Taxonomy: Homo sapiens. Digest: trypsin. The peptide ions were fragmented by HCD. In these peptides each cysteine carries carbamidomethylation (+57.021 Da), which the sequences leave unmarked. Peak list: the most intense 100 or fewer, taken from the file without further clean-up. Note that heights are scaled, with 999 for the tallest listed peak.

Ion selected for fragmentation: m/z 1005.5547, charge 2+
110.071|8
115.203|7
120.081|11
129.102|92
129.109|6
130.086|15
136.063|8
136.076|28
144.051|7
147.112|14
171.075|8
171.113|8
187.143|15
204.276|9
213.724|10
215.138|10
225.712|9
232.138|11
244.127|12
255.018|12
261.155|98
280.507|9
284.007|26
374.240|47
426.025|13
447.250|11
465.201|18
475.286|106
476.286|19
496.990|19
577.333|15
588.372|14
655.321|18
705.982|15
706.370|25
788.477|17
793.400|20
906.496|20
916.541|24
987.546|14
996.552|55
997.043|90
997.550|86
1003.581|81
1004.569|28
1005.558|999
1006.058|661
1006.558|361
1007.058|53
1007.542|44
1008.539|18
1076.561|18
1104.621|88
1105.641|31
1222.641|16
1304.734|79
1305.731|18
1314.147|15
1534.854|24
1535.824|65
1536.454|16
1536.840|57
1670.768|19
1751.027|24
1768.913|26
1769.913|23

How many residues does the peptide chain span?
Residue count: 19.

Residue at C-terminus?
K, that is, lysine.

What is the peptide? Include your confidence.
1. KLSFTESLTSGASLLTLNK: very strong

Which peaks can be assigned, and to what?
Imm-F: 120.08
y1-H2O: 129.10
y1-NH3: 130.09
y1: 147.11
LT-CO internal: 187.14
LT internal: 215.14
y2-NH3: 244.13
y2: 261.16
y3: 374.24
y4: 475.29
y4 13C: 476.29
b5: 577.33
y5: 588.37
b13²⁺: 655.32
b6: 706.37
y7: 788.48
b7: 793.40
b8: 906.50
y9: 916.54
precursor-H2O²⁺: 996.55
precursor-NH3²⁺: 997.04
precursor-NH3²⁺ 13C: 997.55
y10: 1003.58
precursor²⁺: 1005.56
precursor²⁺ 13C: 1006.06
precursor²⁺ 13C2: 1006.56
precursor²⁺ 13C3: 1007.06
b9: 1007.54
b9 13C: 1008.54
b10-H2O: 1076.56
y11: 1104.62
b12: 1222.64
y13: 1304.73
y13 13C: 1305.73
y15: 1534.85
b15: 1535.82
b15 13C: 1536.84
y17: 1768.91
y17 13C: 1769.91

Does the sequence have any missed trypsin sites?
1 skipped, after K1.